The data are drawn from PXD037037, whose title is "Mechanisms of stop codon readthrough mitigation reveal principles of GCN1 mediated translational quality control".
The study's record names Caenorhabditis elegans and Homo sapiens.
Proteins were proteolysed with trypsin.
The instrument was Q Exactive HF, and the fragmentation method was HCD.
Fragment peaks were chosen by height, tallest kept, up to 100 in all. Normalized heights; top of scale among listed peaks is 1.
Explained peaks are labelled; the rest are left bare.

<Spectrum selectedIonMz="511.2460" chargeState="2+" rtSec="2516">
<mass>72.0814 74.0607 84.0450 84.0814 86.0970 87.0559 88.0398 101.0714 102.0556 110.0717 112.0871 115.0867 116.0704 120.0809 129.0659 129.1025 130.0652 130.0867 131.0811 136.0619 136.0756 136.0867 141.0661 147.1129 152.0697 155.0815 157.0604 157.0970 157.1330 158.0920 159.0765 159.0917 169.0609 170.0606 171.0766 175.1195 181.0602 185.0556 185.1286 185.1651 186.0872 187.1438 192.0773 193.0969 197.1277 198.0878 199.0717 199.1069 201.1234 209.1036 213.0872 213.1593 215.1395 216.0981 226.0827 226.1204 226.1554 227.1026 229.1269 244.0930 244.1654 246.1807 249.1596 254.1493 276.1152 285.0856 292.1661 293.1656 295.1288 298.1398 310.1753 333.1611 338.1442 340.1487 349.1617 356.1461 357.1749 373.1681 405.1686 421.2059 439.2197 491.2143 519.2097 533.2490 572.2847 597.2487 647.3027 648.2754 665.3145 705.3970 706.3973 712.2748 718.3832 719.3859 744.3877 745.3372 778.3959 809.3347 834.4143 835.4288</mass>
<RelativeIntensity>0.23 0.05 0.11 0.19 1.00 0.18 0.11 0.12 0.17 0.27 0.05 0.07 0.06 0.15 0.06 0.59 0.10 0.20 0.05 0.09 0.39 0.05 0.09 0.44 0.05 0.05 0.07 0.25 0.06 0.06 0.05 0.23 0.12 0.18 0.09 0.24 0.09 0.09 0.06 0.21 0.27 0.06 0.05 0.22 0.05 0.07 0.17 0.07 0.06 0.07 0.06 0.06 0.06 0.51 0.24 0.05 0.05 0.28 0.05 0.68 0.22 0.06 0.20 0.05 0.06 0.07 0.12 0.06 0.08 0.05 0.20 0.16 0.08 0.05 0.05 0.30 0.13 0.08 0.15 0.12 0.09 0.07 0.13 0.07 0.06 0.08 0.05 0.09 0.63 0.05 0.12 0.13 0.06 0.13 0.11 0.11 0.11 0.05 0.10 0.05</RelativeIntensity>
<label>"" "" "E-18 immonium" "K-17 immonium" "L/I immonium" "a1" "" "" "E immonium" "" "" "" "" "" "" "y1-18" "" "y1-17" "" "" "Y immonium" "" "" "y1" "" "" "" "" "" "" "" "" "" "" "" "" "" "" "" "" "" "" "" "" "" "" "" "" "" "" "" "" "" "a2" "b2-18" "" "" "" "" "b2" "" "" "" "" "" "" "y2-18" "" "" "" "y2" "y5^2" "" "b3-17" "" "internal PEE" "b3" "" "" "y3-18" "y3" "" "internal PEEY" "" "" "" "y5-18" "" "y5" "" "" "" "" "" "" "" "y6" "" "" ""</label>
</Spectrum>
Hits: {"NEIPEEYK": "very strong, 98%"}
PTMs: none | Monoisotopic mass: 1020.4764 Da | Precursor error: +1.0 ppm | Bond coverage: 5 of 7 | Source protein: MICOS complex subunit MIC19 (chch-3, Q21551) | Residues: 21-28 | Observed mass: 1020.477 Da